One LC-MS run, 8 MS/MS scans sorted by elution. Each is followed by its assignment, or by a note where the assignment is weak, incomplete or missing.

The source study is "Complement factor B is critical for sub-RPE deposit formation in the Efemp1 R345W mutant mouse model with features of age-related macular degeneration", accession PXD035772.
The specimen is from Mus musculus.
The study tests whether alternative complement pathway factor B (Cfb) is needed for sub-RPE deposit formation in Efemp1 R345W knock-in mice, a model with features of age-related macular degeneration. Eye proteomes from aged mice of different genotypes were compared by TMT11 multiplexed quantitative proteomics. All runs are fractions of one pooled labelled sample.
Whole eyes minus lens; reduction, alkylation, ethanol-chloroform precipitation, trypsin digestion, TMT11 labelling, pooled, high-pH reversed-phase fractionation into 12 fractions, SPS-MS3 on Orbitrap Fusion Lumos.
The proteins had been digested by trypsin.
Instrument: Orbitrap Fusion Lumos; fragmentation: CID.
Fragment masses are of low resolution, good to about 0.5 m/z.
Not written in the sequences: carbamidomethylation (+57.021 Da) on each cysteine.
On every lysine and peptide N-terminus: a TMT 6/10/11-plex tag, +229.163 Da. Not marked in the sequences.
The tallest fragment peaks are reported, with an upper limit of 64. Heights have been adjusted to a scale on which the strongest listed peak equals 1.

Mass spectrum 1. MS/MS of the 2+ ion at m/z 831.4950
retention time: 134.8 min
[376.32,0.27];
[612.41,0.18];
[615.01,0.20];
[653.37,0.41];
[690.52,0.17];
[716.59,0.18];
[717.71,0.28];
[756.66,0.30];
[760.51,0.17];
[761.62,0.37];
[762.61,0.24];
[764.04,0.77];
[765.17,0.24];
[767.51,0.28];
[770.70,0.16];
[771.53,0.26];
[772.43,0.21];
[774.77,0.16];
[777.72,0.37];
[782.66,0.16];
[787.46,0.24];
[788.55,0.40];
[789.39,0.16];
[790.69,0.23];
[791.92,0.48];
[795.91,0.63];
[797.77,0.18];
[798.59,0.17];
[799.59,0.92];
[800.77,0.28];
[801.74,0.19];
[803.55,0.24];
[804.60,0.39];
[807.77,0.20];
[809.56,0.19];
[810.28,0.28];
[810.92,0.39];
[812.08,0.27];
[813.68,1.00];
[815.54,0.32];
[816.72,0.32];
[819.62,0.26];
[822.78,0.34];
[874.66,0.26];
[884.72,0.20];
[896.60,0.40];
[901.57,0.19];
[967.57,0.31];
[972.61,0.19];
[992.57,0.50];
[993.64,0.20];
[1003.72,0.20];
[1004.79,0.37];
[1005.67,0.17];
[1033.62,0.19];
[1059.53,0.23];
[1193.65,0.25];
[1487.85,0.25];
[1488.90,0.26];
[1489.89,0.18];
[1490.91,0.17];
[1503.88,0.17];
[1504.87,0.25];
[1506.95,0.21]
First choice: TQSLELANSLK
Match probability: 90%
Interpreted peaks:
[376.32,0.27] "y1";
[612.41,0.18] "n/a";
[615.01,0.20] "n/a";
[653.37,0.41] "n/a";
[690.52,0.17] "y4";
[716.59,0.18] "n/a";
[717.71,0.28] "n/a";
[756.66,0.30] "n/a";
[760.51,0.17] "n/a";
[761.62,0.37] "y5";
[762.61,0.24] "y5 M+1";
[764.04,0.77] "n/a";
[765.17,0.24] "n/a";
[767.51,0.28] "n/a";
[770.70,0.16] "n/a";
[771.53,0.26] "b5-NH3";
[772.43,0.21] "n/a";
[774.77,0.16] "n/a";
[777.72,0.37] "n/a";
[782.66,0.16] "n/a";
[787.46,0.24] "n/a";
[788.55,0.40] "b5";
[789.39,0.16] "b5 M+1";
[790.69,0.23] "n/a";
[791.92,0.48] "n/a";
[795.91,0.63] "n/a";
[797.77,0.18] "n/a";
[798.59,0.17] "n/a";
[799.59,0.92] "n/a";
[800.77,0.28] "n/a";
[801.74,0.19] "n/a";
[803.55,0.24] "n/a";
[804.60,0.39] "n/a";
[807.77,0.20] "n/a";
[809.56,0.19] "n/a";
[810.28,0.28] "n/a";
[810.92,0.39] "n/a";
[812.08,0.27] "n/a";
[813.68,1.00] "n/a";
[815.54,0.32] "n/a";
[816.72,0.32] "n/a";
[819.62,0.26] "n/a";
[822.78,0.34] "parent-H2O(2+)";
[874.66,0.26] "y6";
[884.72,0.20] "b6-NH3";
[896.60,0.40] "n/a";
[901.57,0.19] "b6";
[967.57,0.31] "n/a";
[972.61,0.19] "b7";
[992.57,0.50] "n/a";
[993.64,0.20] "n/a";
[1003.72,0.20] "y7";
[1004.79,0.37] "n/a";
[1005.67,0.17] "n/a";
[1033.62,0.19] "n/a";
[1059.53,0.23] "n/a";
[1193.65,0.25] "n/a";
[1487.85,0.25] "n/a";
[1488.90,0.26] "n/a";
[1489.89,0.18] "n/a";
[1490.91,0.17] "n/a";
[1503.88,0.17] "n/a";
[1504.87,0.25] "n/a";
[1506.95,0.21] "n/a"

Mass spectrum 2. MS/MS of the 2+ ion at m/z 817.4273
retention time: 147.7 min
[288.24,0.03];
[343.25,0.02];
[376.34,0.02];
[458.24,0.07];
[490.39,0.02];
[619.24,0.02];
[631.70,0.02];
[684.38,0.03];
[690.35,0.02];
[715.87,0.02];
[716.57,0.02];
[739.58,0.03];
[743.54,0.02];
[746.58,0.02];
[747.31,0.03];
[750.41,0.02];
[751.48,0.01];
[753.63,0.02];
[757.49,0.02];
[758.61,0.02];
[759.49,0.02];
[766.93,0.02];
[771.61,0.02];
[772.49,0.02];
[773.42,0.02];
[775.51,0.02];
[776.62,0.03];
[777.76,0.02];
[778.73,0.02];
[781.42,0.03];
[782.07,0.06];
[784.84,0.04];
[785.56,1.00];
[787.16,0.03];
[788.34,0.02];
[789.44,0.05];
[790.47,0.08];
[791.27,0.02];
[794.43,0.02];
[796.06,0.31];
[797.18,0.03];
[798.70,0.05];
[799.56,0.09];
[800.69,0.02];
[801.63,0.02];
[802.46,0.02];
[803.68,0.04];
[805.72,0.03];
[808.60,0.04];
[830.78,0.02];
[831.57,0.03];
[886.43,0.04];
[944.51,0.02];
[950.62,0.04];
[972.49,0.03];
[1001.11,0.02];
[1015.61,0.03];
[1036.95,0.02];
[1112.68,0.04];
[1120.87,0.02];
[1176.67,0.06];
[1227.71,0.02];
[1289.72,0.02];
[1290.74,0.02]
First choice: LM[Oxidation]EALFPEGPER
Match probability: 98%
Interpreted peaks:
[288.24,0.03] "n/a";
[343.25,0.02] "n/a";
[376.34,0.02] "n/a";
[458.24,0.07] "y4";
[490.39,0.02] "b2";
[619.24,0.02] "n/a";
[631.70,0.02] "n/a";
[684.38,0.03] "y6";
[690.35,0.02] "n/a";
[715.87,0.02] "n/a";
[716.57,0.02] "n/a";
[739.58,0.03] "n/a";
[743.54,0.02] "n/a";
[746.58,0.02] "n/a";
[747.31,0.03] "n/a";
[750.41,0.02] "n/a";
[751.48,0.01] "n/a";
[753.63,0.02] "n/a";
[757.49,0.02] "n/a";
[758.61,0.02] "n/a";
[759.49,0.02] "n/a";
[766.93,0.02] "n/a";
[771.61,0.02] "n/a";
[772.49,0.02] "n/a";
[773.42,0.02] "n/a";
[775.51,0.02] "n/a";
[776.62,0.03] "n/a";
[777.76,0.02] "n/a";
[778.73,0.02] "n/a";
[781.42,0.03] "n/a";
[782.07,0.06] "n/a";
[784.84,0.04] "n/a";
[785.56,1.00] "b5-H2O";
[787.16,0.03] "n/a";
[788.34,0.02] "n/a";
[789.44,0.05] "n/a";
[790.47,0.08] "n/a";
[791.27,0.02] "n/a";
[794.43,0.02] "n/a";
[796.06,0.31] "n/a";
[797.18,0.03] "n/a";
[798.70,0.05] "n/a";
[799.56,0.09] "n/a";
[800.69,0.02] "n/a";
[801.63,0.02] "n/a";
[802.46,0.02] "n/a";
[803.68,0.04] "b5";
[805.72,0.03] "n/a";
[808.60,0.04] "parent-H2O(2+)";
[830.78,0.02] "n/a";
[831.57,0.03] "y7";
[886.43,0.04] "n/a";
[944.51,0.02] "y8";
[950.62,0.04] "b6";
[972.49,0.03] "n/a";
[1001.11,0.02] "n/a";
[1015.61,0.03] "y9";
[1036.95,0.02] "n/a";
[1112.68,0.04] "n/a";
[1120.87,0.02] "n/a";
[1176.67,0.06] "b8";
[1227.71,0.02] "n/a";
[1289.72,0.02] "n/a";
[1290.74,0.02] "n/a"

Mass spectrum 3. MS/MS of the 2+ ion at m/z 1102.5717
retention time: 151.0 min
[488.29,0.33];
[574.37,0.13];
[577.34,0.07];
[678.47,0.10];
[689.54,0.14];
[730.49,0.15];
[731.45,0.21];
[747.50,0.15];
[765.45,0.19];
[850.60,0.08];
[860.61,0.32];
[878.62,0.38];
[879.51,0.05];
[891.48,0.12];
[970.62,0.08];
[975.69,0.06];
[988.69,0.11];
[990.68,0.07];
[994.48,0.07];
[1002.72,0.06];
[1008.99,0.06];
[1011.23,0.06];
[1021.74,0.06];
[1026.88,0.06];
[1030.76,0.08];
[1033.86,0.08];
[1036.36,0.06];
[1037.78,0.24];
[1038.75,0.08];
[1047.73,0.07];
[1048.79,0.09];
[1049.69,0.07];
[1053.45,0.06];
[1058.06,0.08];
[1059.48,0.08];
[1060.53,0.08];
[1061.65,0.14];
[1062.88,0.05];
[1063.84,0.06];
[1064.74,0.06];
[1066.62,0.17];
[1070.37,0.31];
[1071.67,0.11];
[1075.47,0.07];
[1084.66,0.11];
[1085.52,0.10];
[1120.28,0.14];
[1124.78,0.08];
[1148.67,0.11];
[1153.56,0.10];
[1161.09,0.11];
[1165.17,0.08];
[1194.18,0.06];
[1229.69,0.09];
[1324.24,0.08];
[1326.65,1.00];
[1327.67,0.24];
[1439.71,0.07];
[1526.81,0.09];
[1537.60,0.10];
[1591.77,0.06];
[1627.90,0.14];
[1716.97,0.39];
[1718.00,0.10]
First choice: FTVTSLPPAASAASADPESR
Match probability: 90%
Interpreted peaks:
[488.29,0.33] "y4";
[574.37,0.13] "n/a";
[577.34,0.07] "b3";
[678.47,0.10] "b4";
[689.54,0.14] "n/a";
[730.49,0.15] "n/a";
[731.45,0.21] "n/a";
[747.50,0.15] "b5-H2O";
[765.45,0.19] "b5";
[850.60,0.08] "a6";
[860.61,0.32] "b6-H2O";
[878.62,0.38] "b6";
[879.51,0.05] "b6 M+1";
[891.48,0.12] "n/a";
[970.62,0.08] "n/a";
[975.69,0.06] "b7";
[988.69,0.11] "n/a";
[990.68,0.07] "n/a";
[994.48,0.07] "n/a";
[1002.72,0.06] "n/a";
[1008.99,0.06] "n/a";
[1011.23,0.06] "n/a";
[1021.74,0.06] "n/a";
[1026.88,0.06] "n/a";
[1030.76,0.08] "n/a";
[1033.86,0.08] "n/a";
[1036.36,0.06] "n/a";
[1037.78,0.24] "n/a";
[1038.75,0.08] "n/a";
[1047.73,0.07] "n/a";
[1048.79,0.09] "n/a";
[1049.69,0.07] "n/a";
[1053.45,0.06] "n/a";
[1058.06,0.08] "n/a";
[1059.48,0.08] "n/a";
[1060.53,0.08] "n/a";
[1061.65,0.14] "y11";
[1062.88,0.05] "n/a";
[1063.84,0.06] "n/a";
[1064.74,0.06] "n/a";
[1066.62,0.17] "n/a";
[1070.37,0.31] "n/a";
[1071.67,0.11] "n/a";
[1075.47,0.07] "n/a";
[1084.66,0.11] "n/a";
[1085.52,0.10] "n/a";
[1120.28,0.14] "n/a";
[1124.78,0.08] "n/a";
[1148.67,0.11] "n/a";
[1153.56,0.10] "n/a";
[1161.09,0.11] "n/a";
[1165.17,0.08] "n/a";
[1194.18,0.06] "n/a";
[1229.69,0.09] "y13";
[1324.24,0.08] "n/a";
[1326.65,1.00] "y14";
[1327.67,0.24] "y14 M+1";
[1439.71,0.07] "y15";
[1526.81,0.09] "y16";
[1537.60,0.10] "n/a";
[1591.77,0.06] "n/a";
[1627.90,0.14] "y17";
[1716.97,0.39] "b16";
[1718.00,0.10] "b16 M+1"

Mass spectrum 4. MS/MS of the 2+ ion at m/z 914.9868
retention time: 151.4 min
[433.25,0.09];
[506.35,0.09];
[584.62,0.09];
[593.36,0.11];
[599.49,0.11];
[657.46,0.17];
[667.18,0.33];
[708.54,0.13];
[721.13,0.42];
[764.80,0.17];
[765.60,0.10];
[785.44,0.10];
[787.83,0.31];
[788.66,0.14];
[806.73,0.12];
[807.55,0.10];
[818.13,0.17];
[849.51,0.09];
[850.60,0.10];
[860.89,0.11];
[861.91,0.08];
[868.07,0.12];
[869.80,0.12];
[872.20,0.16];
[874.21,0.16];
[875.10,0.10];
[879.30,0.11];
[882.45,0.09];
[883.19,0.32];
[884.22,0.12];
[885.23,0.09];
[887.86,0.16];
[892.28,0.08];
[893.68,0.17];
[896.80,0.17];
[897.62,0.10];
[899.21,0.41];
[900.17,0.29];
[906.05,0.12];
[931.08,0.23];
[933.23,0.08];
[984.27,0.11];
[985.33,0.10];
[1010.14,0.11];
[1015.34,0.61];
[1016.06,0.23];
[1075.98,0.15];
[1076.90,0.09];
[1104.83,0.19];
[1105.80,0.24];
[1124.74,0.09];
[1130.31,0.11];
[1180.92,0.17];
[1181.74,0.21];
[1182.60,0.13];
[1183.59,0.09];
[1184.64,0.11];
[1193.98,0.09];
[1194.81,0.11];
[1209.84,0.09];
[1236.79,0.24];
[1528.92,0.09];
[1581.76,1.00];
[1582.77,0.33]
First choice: EFSPGCFQTIGK
Match probability: 55%
Interpreted peaks:
[433.25,0.09] "y2";
[506.35,0.09] "b2";
[584.62,0.09] "n/a";
[593.36,0.11] "b3";
[599.49,0.11] "n/a";
[657.46,0.17] "n/a";
[667.18,0.33] "n/a";
[708.54,0.13] "n/a";
[721.13,0.42] "n/a";
[764.80,0.17] "n/a";
[765.60,0.10] "n/a";
[785.44,0.10] "n/a";
[787.83,0.31] "n/a";
[788.66,0.14] "n/a";
[806.73,0.12] "n/a";
[807.55,0.10] "n/a";
[818.13,0.17] "n/a";
[849.51,0.09] "n/a";
[850.60,0.10] "n/a";
[860.89,0.11] "n/a";
[861.91,0.08] "n/a";
[868.07,0.12] "n/a";
[869.80,0.12] "n/a";
[872.20,0.16] "n/a";
[874.21,0.16] "n/a";
[875.10,0.10] "n/a";
[879.30,0.11] "n/a";
[882.45,0.09] "n/a";
[883.19,0.32] "n/a";
[884.22,0.12] "n/a";
[885.23,0.09] "n/a";
[887.86,0.16] "n/a";
[892.28,0.08] "n/a";
[893.68,0.17] "n/a";
[896.80,0.17] "n/a";
[897.62,0.10] "n/a";
[899.21,0.41] "n/a";
[900.17,0.29] "n/a";
[906.05,0.12] "parent-H2O(2+)";
[931.08,0.23] "n/a";
[933.23,0.08] "n/a";
[984.27,0.11] "n/a";
[985.33,0.10] "n/a";
[1010.14,0.11] "n/a";
[1015.34,0.61] "n/a";
[1016.06,0.23] "n/a";
[1075.98,0.15] "n/a";
[1076.90,0.09] "n/a";
[1104.83,0.19] "n/a";
[1105.80,0.24] "n/a";
[1124.74,0.09] "n/a";
[1130.31,0.11] "n/a";
[1180.92,0.17] "n/a";
[1181.74,0.21] "n/a";
[1182.60,0.13] "n/a";
[1183.59,0.09] "n/a";
[1184.64,0.11] "n/a";
[1193.98,0.09] "n/a";
[1194.81,0.11] "n/a";
[1209.84,0.09] "n/a";
[1236.79,0.24] "y9";
[1528.92,0.09] "n/a";
[1581.76,1.00] "n/a";
[1582.77,0.33] "n/a"

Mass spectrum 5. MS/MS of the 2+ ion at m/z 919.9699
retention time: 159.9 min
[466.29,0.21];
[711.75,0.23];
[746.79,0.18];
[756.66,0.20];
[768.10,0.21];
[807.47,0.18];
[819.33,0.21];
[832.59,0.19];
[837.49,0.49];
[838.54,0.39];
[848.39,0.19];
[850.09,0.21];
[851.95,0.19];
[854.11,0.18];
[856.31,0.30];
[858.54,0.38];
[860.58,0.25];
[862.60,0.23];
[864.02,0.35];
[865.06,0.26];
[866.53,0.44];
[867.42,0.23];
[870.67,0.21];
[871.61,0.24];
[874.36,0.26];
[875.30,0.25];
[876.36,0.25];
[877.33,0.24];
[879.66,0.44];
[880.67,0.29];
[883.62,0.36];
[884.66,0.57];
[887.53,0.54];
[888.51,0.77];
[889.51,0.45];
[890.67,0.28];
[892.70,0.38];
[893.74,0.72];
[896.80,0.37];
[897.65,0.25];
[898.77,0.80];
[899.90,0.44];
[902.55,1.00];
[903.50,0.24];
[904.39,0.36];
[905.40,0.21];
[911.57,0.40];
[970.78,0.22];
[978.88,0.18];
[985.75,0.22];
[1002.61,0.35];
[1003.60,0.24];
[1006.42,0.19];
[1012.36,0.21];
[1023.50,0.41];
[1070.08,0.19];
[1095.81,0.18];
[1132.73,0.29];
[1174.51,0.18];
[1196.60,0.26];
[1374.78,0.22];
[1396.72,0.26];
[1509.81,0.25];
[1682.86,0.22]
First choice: TLSINEDEIEGSFR
Match probability: 60%
Interpreted peaks:
[466.29,0.21] "y4";
[711.75,0.23] "n/a";
[746.79,0.18] "n/a";
[756.66,0.20] "n/a";
[768.10,0.21] "n/a";
[807.47,0.18] "n/a";
[819.33,0.21] "n/a";
[832.59,0.19] "n/a";
[837.49,0.49] "y7";
[838.54,0.39] "n/a";
[848.39,0.19] "n/a";
[850.09,0.21] "n/a";
[851.95,0.19] "n/a";
[854.11,0.18] "n/a";
[856.31,0.30] "n/a";
[858.54,0.38] "n/a";
[860.58,0.25] "n/a";
[862.60,0.23] "n/a";
[864.02,0.35] "n/a";
[865.06,0.26] "n/a";
[866.53,0.44] "n/a";
[867.42,0.23] "n/a";
[870.67,0.21] "b6-NH3";
[871.61,0.24] "n/a";
[874.36,0.26] "n/a";
[875.30,0.25] "n/a";
[876.36,0.25] "n/a";
[877.33,0.24] "n/a";
[879.66,0.44] "n/a";
[880.67,0.29] "n/a";
[883.62,0.36] "n/a";
[884.66,0.57] "n/a";
[887.53,0.54] "b6";
[888.51,0.77] "n/a";
[889.51,0.45] "n/a";
[890.67,0.28] "n/a";
[892.70,0.38] "n/a";
[893.74,0.72] "n/a";
[896.80,0.37] "n/a";
[897.65,0.25] "n/a";
[898.77,0.80] "n/a";
[899.90,0.44] "n/a";
[902.55,1.00] "n/a";
[903.50,0.24] "n/a";
[904.39,0.36] "n/a";
[905.40,0.21] "n/a";
[911.57,0.40] "n/a";
[970.78,0.22] "n/a";
[978.88,0.18] "n/a";
[985.75,0.22] "n/a";
[1002.61,0.35] "b7";
[1003.60,0.24] "b7 M+1";
[1006.42,0.19] "n/a";
[1012.36,0.21] "n/a";
[1023.50,0.41] "n/a";
[1070.08,0.19] "n/a";
[1095.81,0.18] "n/a";
[1132.73,0.29] "n/a";
[1174.51,0.18] "n/a";
[1196.60,0.26] "n/a";
[1374.78,0.22] "n/a";
[1396.72,0.26] "n/a";
[1509.81,0.25] "n/a";
[1682.86,0.22] "n/a"

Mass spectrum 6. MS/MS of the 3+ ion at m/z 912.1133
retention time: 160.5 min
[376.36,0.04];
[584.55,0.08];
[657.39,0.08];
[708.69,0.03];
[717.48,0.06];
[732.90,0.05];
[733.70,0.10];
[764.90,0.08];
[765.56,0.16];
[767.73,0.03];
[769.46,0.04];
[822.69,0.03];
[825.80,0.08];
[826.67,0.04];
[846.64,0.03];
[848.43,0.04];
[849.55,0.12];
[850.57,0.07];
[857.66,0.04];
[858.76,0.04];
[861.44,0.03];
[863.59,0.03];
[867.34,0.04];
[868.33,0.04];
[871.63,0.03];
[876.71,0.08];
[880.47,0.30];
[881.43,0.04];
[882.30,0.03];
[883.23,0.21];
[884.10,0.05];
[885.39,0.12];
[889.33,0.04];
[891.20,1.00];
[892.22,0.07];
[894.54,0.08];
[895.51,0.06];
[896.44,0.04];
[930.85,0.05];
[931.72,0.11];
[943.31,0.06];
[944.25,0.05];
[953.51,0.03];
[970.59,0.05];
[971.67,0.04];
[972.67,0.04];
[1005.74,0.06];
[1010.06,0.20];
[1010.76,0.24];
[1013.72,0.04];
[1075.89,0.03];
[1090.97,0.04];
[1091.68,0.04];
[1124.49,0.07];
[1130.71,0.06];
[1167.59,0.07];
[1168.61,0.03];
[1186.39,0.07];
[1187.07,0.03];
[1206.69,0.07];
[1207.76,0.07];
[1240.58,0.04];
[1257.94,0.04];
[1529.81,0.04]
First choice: YEVIDIEDGRDDDFNVSM[Oxidation]K
Match probability: 90%
Interpreted peaks:
[376.36,0.04] "y1";
[584.55,0.08] "n/a";
[657.39,0.08] "n/a";
[708.69,0.03] "n/a";
[717.48,0.06] "n/a";
[732.90,0.05] "n/a";
[733.70,0.10] "n/a";
[764.90,0.08] "y11(2+)";
[765.56,0.16] "n/a";
[767.73,0.03] "n/a";
[769.46,0.04] "n/a";
[822.69,0.03] "n/a";
[825.80,0.08] "b12(2+)";
[826.67,0.04] "n/a";
[846.64,0.03] "n/a";
[848.43,0.04] "n/a";
[849.55,0.12] "b5";
[850.57,0.07] "b5 M+1";
[857.66,0.04] "n/a";
[858.76,0.04] "n/a";
[861.44,0.03] "n/a";
[863.59,0.03] "n/a";
[867.34,0.04] "n/a";
[868.33,0.04] "n/a";
[871.63,0.03] "n/a";
[876.71,0.08] "n/a";
[880.47,0.30] "n/a";
[881.43,0.04] "n/a";
[882.30,0.03] "n/a";
[883.23,0.21] "b13(2+)";
[884.10,0.05] "n/a";
[885.39,0.12] "n/a";
[889.33,0.04] "n/a";
[891.20,1.00] "n/a";
[892.22,0.07] "n/a";
[894.54,0.08] "n/a";
[895.51,0.06] "n/a";
[896.44,0.04] "n/a";
[930.85,0.05] "n/a";
[931.72,0.11] "n/a";
[943.31,0.06] "n/a";
[944.25,0.05] "n/a";
[953.51,0.03] "y6-NH3";
[970.59,0.05] "y6";
[971.67,0.04] "y6 M+1";
[972.67,0.04] "n/a";
[1005.74,0.06] "n/a";
[1010.06,0.20] "n/a";
[1010.76,0.24] "n/a";
[1013.72,0.04] "b15(2+)";
[1075.89,0.03] "n/a";
[1090.97,0.04] "n/a";
[1091.68,0.04] "b7";
[1124.49,0.07] "n/a";
[1130.71,0.06] "n/a";
[1167.59,0.07] "n/a";
[1168.61,0.03] "n/a";
[1186.39,0.07] "n/a";
[1187.07,0.03] "n/a";
[1206.69,0.07] "b8";
[1207.76,0.07] "b8 M+1";
[1240.58,0.04] "n/a";
[1257.94,0.04] "n/a";
[1529.81,0.04] "n/a"

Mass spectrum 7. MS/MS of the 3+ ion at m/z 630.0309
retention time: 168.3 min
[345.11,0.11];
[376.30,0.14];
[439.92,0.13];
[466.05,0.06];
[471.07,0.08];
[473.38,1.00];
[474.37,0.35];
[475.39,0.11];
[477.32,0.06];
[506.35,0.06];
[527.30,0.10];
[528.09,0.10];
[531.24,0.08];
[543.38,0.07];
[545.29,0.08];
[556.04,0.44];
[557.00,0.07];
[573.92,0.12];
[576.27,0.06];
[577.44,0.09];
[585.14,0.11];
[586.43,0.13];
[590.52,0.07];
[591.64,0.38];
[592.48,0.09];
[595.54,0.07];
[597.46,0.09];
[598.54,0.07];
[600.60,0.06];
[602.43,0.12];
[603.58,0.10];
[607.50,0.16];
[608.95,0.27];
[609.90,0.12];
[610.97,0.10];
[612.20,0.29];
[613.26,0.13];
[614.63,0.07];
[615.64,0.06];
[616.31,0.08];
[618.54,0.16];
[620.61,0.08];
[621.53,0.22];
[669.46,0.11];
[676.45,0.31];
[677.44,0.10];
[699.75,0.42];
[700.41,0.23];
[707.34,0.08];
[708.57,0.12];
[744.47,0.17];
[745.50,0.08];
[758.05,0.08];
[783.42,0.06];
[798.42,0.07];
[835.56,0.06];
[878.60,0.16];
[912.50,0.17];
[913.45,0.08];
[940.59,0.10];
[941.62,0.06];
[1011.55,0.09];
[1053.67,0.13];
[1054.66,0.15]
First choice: LCQIPVLGASM[Oxidation]PK
Match probability: 99%
Interpreted peaks:
[345.11,0.11] "n/a";
[376.30,0.14] "y1";
[439.92,0.13] "n/a";
[466.05,0.06] "n/a";
[471.07,0.08] "b6(2+)";
[473.38,1.00] "y2";
[474.37,0.35] "y2 M+1";
[475.39,0.11] "n/a";
[477.32,0.06] "n/a";
[506.35,0.06] "n/a";
[527.30,0.10] "b7(2+)";
[528.09,0.10] "n/a";
[531.24,0.08] "n/a";
[543.38,0.07] "n/a";
[545.29,0.08] "n/a";
[556.04,0.44] "b8(2+)";
[557.00,0.07] "n/a";
[573.92,0.12] "n/a";
[576.27,0.06] "n/a";
[577.44,0.09] "n/a";
[585.14,0.11] "n/a";
[586.43,0.13] "n/a";
[590.52,0.07] "n/a";
[591.64,0.38] "b9(2+)";
[592.48,0.09] "n/a";
[595.54,0.07] "n/a";
[597.46,0.09] "n/a";
[598.54,0.07] "n/a";
[600.60,0.06] "n/a";
[602.43,0.12] "y3-H2O";
[603.58,0.10] "n/a";
[607.50,0.16] "n/a";
[608.95,0.27] "n/a";
[609.90,0.12] "n/a";
[610.97,0.10] "n/a";
[612.20,0.29] "n/a";
[613.26,0.13] "n/a";
[614.63,0.07] "n/a";
[615.64,0.06] "n/a";
[616.31,0.08] "n/a";
[618.54,0.16] "n/a";
[620.61,0.08] "n/a";
[621.53,0.22] "n/a";
[669.46,0.11] "n/a";
[676.45,0.31] "n/a";
[677.44,0.10] "n/a";
[699.75,0.42] "b11-H2O(2+)";
[700.41,0.23] "n/a";
[707.34,0.08] "y4";
[708.57,0.12] "b11(2+)";
[744.47,0.17] "b4";
[745.50,0.08] "b4 M+1";
[758.05,0.08] "n/a";
[783.42,0.06] "n/a";
[798.42,0.07] "n/a";
[835.56,0.06] "y6";
[878.60,0.16] "n/a";
[912.50,0.17] "n/a";
[913.45,0.08] "n/a";
[940.59,0.10] "b6";
[941.62,0.06] "b6 M+1";
[1011.55,0.09] "n/a";
[1053.67,0.13] "b7";
[1054.66,0.15] "n/a"

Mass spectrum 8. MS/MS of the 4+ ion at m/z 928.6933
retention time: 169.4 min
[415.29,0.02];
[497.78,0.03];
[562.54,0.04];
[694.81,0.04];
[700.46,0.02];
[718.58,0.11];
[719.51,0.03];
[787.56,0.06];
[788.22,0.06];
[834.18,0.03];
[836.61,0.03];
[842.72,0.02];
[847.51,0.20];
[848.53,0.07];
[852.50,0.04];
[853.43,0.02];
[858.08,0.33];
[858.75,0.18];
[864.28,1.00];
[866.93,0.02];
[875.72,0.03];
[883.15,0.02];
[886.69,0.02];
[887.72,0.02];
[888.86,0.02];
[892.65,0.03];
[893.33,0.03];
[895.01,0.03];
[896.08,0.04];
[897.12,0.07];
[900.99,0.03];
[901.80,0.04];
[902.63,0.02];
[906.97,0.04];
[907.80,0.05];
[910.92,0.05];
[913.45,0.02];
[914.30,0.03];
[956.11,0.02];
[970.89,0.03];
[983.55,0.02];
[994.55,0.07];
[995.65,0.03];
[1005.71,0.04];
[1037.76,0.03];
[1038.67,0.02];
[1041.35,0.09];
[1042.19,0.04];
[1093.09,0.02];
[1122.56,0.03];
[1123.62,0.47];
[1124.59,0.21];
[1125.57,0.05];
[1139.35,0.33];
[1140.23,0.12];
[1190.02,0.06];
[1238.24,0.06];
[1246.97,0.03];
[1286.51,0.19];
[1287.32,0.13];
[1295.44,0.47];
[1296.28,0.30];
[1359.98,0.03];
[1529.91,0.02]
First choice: DANSTEFEPNTPVPLVIDM[Oxidation]PEHNPGDLGGTM[Oxidation]R
Match probability: 90%
Interpreted peaks:
[415.29,0.02] "n/a";
[497.78,0.03] "n/a";
[562.54,0.04] "n/a";
[694.81,0.04] "n/a";
[700.46,0.02] "b5-H2O";
[718.58,0.11] "b5 or b11(2+)";
[719.51,0.03] "n/a";
[787.56,0.06] "n/a";
[788.22,0.06] "n/a";
[834.18,0.03] "n/a";
[836.61,0.03] "n/a";
[842.72,0.02] "n/a";
[847.51,0.20] "b6";
[848.53,0.07] "b6 M+1";
[852.50,0.04] "n/a";
[853.43,0.02] "n/a";
[858.08,0.33] "y24-H2O(3+)";
[858.75,0.18] "n/a";
[864.28,1.00] "n/a";
[866.93,0.02] "n/a";
[875.72,0.03] "n/a";
[883.15,0.02] "n/a";
[886.69,0.02] "y16(2+)";
[887.72,0.02] "n/a";
[888.86,0.02] "n/a";
[892.65,0.03] "n/a";
[893.33,0.03] "n/a";
[895.01,0.03] "n/a";
[896.08,0.04] "n/a";
[897.12,0.07] "n/a";
[900.99,0.03] "n/a";
[901.80,0.04] "n/a";
[902.63,0.02] "n/a";
[906.97,0.04] "n/a";
[907.80,0.05] "n/a";
[910.92,0.05] "n/a";
[913.45,0.02] "n/a";
[914.30,0.03] "n/a";
[956.11,0.02] "n/a";
[970.89,0.03] "n/a";
[983.55,0.02] "n/a";
[994.55,0.07] "b7";
[995.65,0.03] "b7 M+1";
[1005.71,0.04] "n/a";
[1037.76,0.03] "n/a";
[1038.67,0.02] "n/a";
[1041.35,0.09] "y19(2+)";
[1042.19,0.04] "n/a";
[1093.09,0.02] "n/a";
[1122.56,0.03] "n/a";
[1123.62,0.47] "b8";
[1124.59,0.21] "b8 M+1";
[1125.57,0.05] "n/a";
[1139.35,0.33] "y21(2+)";
[1140.23,0.12] "n/a";
[1190.02,0.06] "n/a";
[1238.24,0.06] "n/a";
[1246.97,0.03] "y23(2+)";
[1286.51,0.19] "y24-H2O(2+) or y24-NH3(2+)";
[1287.32,0.13] "n/a";
[1295.44,0.47] "y24(2+)";
[1296.28,0.30] "n/a";
[1359.98,0.03] "y25(2+)";
[1529.91,0.02] "n/a"